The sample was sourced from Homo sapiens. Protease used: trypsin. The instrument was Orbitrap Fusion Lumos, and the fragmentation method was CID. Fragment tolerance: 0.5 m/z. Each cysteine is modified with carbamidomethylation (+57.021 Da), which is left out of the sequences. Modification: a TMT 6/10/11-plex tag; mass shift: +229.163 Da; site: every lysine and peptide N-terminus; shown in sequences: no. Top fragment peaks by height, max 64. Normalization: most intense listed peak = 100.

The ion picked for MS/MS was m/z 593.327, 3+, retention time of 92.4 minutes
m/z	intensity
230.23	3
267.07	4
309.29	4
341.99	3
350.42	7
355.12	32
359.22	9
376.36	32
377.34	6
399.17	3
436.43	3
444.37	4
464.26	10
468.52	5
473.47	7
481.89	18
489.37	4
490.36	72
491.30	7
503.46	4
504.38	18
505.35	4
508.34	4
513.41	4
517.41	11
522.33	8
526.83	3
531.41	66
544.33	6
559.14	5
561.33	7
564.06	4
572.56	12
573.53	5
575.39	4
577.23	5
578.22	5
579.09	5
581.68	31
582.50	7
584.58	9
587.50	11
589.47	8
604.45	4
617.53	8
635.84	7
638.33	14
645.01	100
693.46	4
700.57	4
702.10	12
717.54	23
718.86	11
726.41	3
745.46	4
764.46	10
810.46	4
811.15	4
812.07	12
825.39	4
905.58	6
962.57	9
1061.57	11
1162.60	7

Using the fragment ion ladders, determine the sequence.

Converting the precursor at m/z 593.327 (3+) to neutral mass gives 1776.959 Da.

We read the y series from the C-terminus, starting from water plus a proton (19.018):
y1 376.36: +357.34 = K(+229.16)
y2 490.36: +114.00 = N
y3 589.47: +99.11 = V
y4 717.54: +128.07 = Q
Gap between the last y ion and the whole peptide (MH+): 1060.43 = unidentified residues

b ladder (N-terminus first), start = proton (1.007):
b2 464.26: +463.25 = possibly A + Y, or F + S, or H + P, or M(+15.99) + S, after taking off the terminal +229.16 (order not shown)
b3 561.33: +97.07 = P
b5 745.46: +184.13 = possibly A + L/I, or P + S (order not shown)
b6 905.58: +160.12 = C(+57.02)
b7 962.57: +56.99 = G
b8 1061.57: +99.00 = V

Reading, N- to C-terminus: [463.25]P[184.13]CGVQVNK (unresolved stretches are given as masses).

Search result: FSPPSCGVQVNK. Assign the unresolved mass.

463.25: [TMT6plex]-FS, 463.263 by calculation
184.13: PS, 184.085 by calculation
Peptide mass: 1776.960 Da (calculated).

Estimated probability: 0.99
Fragment ions: 359.22 y4(2+) or y1-NH3 | 376.36 y1 | 436.43 a2 | 444.37 b6-H2O(2+) | 464.26 b2 | 481.89 b7(2+) | 490.36 y2 | 491.30 y2 isotope | 517.41 y7(2+) | 522.33 b8-H2O(2+) | 531.41 b8(2+) | 561.33 b3 | 587.50 parent-H2O(3+) | 589.47 y3 | 645.01 b10(2+) | 700.57 y4-NH3 | 702.10 b11(2+) | 717.54 y4 | 745.46 b5 | 905.58 b6 | 962.57 b7 | 1061.57 b8